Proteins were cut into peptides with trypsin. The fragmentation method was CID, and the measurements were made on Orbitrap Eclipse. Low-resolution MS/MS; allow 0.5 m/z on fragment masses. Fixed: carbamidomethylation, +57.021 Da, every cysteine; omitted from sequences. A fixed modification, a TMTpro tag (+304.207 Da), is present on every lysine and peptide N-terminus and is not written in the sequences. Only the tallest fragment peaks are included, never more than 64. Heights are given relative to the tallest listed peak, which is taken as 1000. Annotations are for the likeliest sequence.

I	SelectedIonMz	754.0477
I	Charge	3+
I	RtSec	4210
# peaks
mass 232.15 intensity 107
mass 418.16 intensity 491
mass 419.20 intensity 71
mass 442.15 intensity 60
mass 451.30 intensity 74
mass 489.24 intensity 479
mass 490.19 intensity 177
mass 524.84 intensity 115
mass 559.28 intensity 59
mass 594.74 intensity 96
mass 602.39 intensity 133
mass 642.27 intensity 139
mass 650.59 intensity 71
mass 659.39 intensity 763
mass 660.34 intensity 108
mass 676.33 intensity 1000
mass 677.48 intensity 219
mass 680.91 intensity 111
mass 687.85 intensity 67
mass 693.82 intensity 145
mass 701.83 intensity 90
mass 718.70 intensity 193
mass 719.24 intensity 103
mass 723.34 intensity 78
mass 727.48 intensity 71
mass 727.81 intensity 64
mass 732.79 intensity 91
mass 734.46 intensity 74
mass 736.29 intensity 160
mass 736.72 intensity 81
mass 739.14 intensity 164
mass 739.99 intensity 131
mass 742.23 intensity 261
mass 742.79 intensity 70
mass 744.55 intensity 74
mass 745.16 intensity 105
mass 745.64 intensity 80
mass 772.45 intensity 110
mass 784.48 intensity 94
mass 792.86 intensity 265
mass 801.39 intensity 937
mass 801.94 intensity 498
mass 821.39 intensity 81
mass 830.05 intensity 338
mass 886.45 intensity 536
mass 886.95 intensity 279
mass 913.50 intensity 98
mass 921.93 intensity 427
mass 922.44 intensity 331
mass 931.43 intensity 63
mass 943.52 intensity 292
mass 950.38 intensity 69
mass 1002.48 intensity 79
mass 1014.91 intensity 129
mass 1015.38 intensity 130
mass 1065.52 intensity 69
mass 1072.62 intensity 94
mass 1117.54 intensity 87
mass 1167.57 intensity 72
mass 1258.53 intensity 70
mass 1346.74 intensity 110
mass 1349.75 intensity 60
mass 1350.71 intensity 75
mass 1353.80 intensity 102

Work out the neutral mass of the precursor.
Applying (m/z − 1.00728) × 3 yields 2259.121 Da.

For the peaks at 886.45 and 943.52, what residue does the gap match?
The residue mass of glycine (G) is 57.02, which matches the gap of 57.07.

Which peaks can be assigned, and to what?
y(2) (232.15), y(4) (418.16), y(5) (489.24), y(6) (602.39), y(8) (772.45), y(9) (886.45), y(10) (943.52), y(11) (1072.62), y(13) (1258.53), y(16)^2+ (744.55), b(3) (676.33), b(6) (931.43), b(7) (1002.48), b(8) (1117.54), b(8)^2+ (559.28), b(11)^2+ (687.85), b(12)^2+ (745.16), b(13)^2+ (801.39), b(14)^2+ (830.05), b(15)^2+ (886.95), b(16)^2+ (922.44), b(17)^2+ (950.38), b(18)^2+ (1015.38), y(7)-NH3 (642.27), y(7) or b(10)^2+ (659.39), b(14)-H2O^2+ or b(14)-NH3^2+ (821.39), b(3) M+1 (677.48)

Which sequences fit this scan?
NAWPGTADAEGNLGLAGEGR, 0.99

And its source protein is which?
Molybdenum transport system permease protein ModB (KY5_2511c, A0A291Q744), residues 530 to 549.

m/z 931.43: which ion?
The ion observed at m/z 931.43 is b(6). It represents the first 6 residues (NAWPGT), charge 1+.